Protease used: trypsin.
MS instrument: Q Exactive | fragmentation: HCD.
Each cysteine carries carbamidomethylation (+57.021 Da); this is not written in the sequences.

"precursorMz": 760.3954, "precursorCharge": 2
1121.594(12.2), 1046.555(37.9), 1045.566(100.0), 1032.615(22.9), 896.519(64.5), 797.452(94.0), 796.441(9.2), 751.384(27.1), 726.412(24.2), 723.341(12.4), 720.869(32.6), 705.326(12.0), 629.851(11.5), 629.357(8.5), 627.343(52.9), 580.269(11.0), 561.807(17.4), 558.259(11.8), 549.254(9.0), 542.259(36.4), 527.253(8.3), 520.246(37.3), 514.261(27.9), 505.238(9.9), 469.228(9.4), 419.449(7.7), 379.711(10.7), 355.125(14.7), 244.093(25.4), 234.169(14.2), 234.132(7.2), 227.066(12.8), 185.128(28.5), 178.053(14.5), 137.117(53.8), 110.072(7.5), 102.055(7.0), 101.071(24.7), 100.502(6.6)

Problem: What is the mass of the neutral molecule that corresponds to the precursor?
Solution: Subtract 1.00728 from the m/z and multiply the result by 2: 1518.776 Da.

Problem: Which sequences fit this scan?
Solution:
- EDQDK[+8.0142]VAVLSQNR[+10.0083]	near certain

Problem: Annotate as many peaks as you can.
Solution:
y1 +R[+10.0083]	185.128
y4 +SQN	514.261
y5 +L	627.343
y6 +V	726.412
y7 +A	797.452
y8 +V	896.519
y9 +K[+8.0142]	1032.615
b6	723.341
y11-H2O++	629.357
y11-NH3++	629.851
b2-H2O	227.066
b3-H2O	355.125
b6-H2O	705.326
a1	102.055
parent-H2O++	751.384
int DQ	244.093
Q immonium	101.071

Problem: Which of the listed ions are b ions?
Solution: b6.